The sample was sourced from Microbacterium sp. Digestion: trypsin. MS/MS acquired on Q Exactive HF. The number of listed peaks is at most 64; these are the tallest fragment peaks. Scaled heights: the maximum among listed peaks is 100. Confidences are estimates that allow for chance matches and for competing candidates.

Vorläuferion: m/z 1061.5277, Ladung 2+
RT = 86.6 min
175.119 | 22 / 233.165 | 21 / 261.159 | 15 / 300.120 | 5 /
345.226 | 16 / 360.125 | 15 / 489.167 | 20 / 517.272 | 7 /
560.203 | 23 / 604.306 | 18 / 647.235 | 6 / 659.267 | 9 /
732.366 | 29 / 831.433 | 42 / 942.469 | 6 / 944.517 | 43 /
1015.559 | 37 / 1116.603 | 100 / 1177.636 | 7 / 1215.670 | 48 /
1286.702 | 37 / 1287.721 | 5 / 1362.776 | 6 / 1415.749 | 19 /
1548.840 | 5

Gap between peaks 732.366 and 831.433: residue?
With a residue mass of 99.068, valine (V) matches the gap of 99.067.

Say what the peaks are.
| m/z | ion |
|---|---|
| 175.119 | y1 +R |
| 345.226 | y3 +VA |
| 517.272 | y5 +GD |
| 604.306 | y6 +S |
| 732.366 | y7 +Q |
| 831.433 | y8 +V |
| 944.517 | y9 +L |
| 1015.559 | y10 +A |
| 1116.603 | y11 +T |
| 1215.670 | y12 +V |
| 1286.702 | y13 +A |
| 1415.749 | y14 +E |
| 261.159 | b2 +FL |
| 233.165 | a2 |
| 300.120 | int. SPD |
| 360.125 | int. PDM(+15.99) |
| 489.167 | int. PDM(+15.99)E |
| 560.203 | int. PDM(+15.99)EA |
| 659.267 | int. PDM(+15.99)EAV |

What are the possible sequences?
1. FLSPDM(+15.99)EAVTALVQSGDVAR: very strong

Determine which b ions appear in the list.
b2.